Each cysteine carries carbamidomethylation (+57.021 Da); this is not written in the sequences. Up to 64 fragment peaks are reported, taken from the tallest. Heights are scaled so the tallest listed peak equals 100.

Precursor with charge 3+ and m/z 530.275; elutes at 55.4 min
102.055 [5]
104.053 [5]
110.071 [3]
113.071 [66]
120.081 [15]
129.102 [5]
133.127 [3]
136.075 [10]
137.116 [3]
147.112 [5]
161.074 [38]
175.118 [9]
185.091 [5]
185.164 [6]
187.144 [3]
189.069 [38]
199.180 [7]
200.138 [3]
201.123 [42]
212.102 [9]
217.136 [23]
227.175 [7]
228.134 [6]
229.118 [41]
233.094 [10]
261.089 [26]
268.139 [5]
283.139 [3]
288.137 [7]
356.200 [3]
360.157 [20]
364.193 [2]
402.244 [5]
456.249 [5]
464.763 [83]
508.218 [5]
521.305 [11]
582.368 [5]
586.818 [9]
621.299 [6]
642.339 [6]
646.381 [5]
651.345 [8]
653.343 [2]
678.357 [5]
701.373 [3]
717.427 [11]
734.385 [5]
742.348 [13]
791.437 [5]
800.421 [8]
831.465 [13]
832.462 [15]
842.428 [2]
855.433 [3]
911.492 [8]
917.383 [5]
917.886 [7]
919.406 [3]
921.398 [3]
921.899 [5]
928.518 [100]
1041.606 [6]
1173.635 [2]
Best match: GMVEMIPNAETLRK 99%
Modifications: none | Elemental formula: C67H117N19O21S2 | Theoretical neutral mass: 1587.8113 Da | Bonds covered: 8 of 13 | Source protein: Phosphatidylinositol 4-phosphate 3-kinase C2 domain-containing subunit beta (PIK3C2B, O00750) | Species: Homo sapiens | Order taken from the database: G1-M2, E4-M5, E10-R13
Peaks accounted for:
* 102.055 = immonium E
* 104.053 = immonium M
* 129.102 = y1-H2O
* 147.112 = y1
* 161.074 = a2
* 189.069 = b2
* 200.138 = y3-NH3(2+)
* 201.123 = internal-VE-CO
* 212.102 = internal-PN
* 229.118 = internal-VE
* 233.094 = internal-EM-CO
* 261.089 = internal-EM
* 283.139 = internal-PNA
* 288.137 = b3
* 360.157 = internal-MVE
* 456.249 = y8-NH3(2+)
* 464.763 = y8(2+)
* 521.305 = y9(2+)
* 642.339 = y11-H2O(2+)
* 646.381 = y5
* 651.345 = y11(2+)
* 717.427 = y6
* 831.465 = y7
* 911.492 = y8-NH3
* 928.518 = y8
* 1041.606 = y9

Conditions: Biological source: Homo sapiens. Experimental condition: extract: whole proteome; method: triplex SILAC (light/medium/heavy), basic reversed-phase fractionation, Q Exactive; silac mix: light lenalidomide 1 uM, medium lenalidomide 10 uM, heavy DMSO; fraction: 09. The enzyme used for digestion was trypsin. Fragmentation type: HCD.